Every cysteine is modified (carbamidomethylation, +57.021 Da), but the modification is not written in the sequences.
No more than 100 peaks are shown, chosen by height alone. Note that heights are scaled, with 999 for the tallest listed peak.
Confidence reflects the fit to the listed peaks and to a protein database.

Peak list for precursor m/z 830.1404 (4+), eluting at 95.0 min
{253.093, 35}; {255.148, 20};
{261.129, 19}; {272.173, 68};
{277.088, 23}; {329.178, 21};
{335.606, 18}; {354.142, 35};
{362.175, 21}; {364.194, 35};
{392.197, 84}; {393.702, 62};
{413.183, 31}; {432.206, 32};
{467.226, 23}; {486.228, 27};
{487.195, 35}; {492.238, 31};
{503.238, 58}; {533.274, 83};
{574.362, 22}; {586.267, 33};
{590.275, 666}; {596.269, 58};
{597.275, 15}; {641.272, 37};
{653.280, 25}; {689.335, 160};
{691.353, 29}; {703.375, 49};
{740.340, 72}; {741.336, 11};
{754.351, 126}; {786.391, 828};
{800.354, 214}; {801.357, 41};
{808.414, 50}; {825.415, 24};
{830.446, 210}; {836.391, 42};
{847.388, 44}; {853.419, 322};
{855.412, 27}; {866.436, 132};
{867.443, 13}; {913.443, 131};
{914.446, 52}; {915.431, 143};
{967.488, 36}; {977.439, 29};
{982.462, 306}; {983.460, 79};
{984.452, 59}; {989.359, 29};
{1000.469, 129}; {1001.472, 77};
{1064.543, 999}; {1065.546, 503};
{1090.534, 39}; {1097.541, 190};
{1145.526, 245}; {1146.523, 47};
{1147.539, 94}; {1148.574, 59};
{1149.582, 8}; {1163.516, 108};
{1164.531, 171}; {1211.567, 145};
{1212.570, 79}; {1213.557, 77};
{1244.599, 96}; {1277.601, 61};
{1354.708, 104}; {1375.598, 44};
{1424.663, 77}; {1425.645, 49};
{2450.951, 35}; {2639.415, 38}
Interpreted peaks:
253.093: int. HD
255.148: y2-NH3
272.173: y2
392.197: int. PFF
393.702: y7^2+
413.183: int. PWE
432.206: y3
487.195: int. SFHD
503.238: y4
590.275: y5
641.272: int. PWENN
689.335: y6
740.340: int. PWENNV
754.351: b6
786.391: y7
836.391: b7-NH3
853.419: b7
855.412: y22^3+
915.431: y8
1097.541: b9
1145.526: y10-H2O
1146.523: y10-H2O isotope
1163.516: y10
1244.599: b10
1375.598: y12
Putative peptide: IPWENNVPFFLVSFHDPDTM(ox)EPVSACPR
Probability correct: 0.90
PTMs: oxidation on M20; Molecular formula: C151H217N37O44S2; Monoisotopic mass: 3316.5322 Da; Precursor mass error: +0.1 ppm; Explained intensity: 43%; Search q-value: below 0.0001; Protein: Glutamine synthetase (SMACR_05987, A0A8S8ZW67); Protein positions: 78-105; Protein's organism: Sordaria macrospora; Observed mass: 3316.532 Da

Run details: The sample under study is from Sordaria macrospora. Sample conditions: strain: R19027 (wild type); genotype: wild type; genome: PRJNA391581; material: mycelium; time: 7 days; medium: BMM liquid medium; method: trypsin digestion, pH 8. Proteins were subjected to digestion with trypsin.